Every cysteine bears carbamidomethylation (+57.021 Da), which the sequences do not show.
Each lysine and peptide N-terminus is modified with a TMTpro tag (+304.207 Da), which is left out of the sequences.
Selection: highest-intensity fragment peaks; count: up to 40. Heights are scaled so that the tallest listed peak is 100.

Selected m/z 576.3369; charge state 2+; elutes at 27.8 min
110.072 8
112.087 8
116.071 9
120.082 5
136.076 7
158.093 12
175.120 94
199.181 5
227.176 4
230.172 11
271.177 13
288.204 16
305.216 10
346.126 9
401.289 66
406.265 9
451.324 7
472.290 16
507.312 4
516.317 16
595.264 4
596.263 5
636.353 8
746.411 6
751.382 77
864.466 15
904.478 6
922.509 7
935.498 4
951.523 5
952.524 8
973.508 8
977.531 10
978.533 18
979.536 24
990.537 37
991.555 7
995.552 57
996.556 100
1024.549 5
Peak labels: 175.120 y1 | 288.204 y2 | 401.289 y3 | 516.317 y4 | 746.411 y6 | 406.265 b1 | 507.312 b2 | 636.353 b3 | 751.382 b4 | 864.466 b5 | 158.093 y1-NH3 | 271.177 y2-NH3 | 199.181 int(II-CO) | 227.176 int(II) | 346.126 int(TED) | 112.087 imm R-NH3 | 305.216 tag ion
Assignment: TTEDIIR [99%]
Formula: C43[13C]7H87N11[15N]2O17 | Precursor mass error: +6.4 ppm | Bond coverage: 6 of 6 | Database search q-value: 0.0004 | Source protein: Palmdelphin (Palmd, Q9JHU2) | Organism: Mus musculus | Observed mass: 1150.659 Da | Order not fixed by the main ion series: none

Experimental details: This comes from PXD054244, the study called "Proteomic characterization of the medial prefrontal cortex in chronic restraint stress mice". Source organism: Mus musculus. Digestion: trypsin. The instrument in this experiment was Orbitrap Fusion Lumos.